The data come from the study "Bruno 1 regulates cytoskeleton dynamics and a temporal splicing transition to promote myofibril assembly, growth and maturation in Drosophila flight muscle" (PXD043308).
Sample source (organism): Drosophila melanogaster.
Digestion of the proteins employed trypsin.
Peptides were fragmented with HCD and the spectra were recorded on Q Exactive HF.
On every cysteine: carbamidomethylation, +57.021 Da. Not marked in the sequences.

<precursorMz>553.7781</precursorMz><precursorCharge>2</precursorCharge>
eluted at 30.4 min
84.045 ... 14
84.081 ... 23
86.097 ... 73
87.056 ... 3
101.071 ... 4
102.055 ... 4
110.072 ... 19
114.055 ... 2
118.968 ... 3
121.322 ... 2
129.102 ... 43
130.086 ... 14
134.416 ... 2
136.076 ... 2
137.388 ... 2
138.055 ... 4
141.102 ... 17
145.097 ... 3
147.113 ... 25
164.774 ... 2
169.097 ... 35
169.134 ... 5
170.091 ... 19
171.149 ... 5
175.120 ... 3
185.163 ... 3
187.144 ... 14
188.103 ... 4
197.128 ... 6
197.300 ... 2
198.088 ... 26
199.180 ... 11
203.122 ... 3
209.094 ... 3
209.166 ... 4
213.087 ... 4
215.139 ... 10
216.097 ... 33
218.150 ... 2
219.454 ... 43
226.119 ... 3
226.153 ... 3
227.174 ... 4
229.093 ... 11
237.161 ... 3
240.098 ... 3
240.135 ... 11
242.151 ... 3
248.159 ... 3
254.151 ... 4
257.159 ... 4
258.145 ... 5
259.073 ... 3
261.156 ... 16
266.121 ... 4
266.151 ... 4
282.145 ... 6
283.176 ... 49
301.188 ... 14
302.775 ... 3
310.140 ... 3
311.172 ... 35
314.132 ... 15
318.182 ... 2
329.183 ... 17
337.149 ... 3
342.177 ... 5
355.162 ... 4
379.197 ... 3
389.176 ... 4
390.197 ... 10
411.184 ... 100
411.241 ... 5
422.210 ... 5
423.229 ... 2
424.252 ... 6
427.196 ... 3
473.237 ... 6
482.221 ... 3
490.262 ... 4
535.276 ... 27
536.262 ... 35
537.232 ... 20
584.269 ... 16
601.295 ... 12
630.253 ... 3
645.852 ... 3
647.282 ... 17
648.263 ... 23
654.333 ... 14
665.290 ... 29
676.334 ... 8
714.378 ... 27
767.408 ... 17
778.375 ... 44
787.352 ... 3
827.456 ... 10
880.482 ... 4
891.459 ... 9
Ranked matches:
1. GGTLIQM[+15.9949]ENK, probability 99%
PTMs: oxidation on M7 | Matched intensity: 46% | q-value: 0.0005
Annotated peaks: imm. E-H2O (84.045), imm. K-NH3 (84.081), imm. L/I (86.097), a2 (87.056), imm. Q (101.071), imm. E (102.055), y1-H2O (129.102), y1-NH3 (130.086), y1 (147.113), a3 (188.103), b3-H2O (198.088), b3 (216.097), y2 (261.156), a4 (301.188), b4-H2O (311.172), b4 (329.183), y3 (390.197), b5-H2O (424.252), y4-CH4SO (473.237), y4 (537.232), y5-CH4SO (601.295), y5-H2O (647.282), y5-NH3 (648.263), y5 (665.290), y6-CH4SO (714.378), y6 (778.375), y7-CH4SO (827.456), y7 (891.459)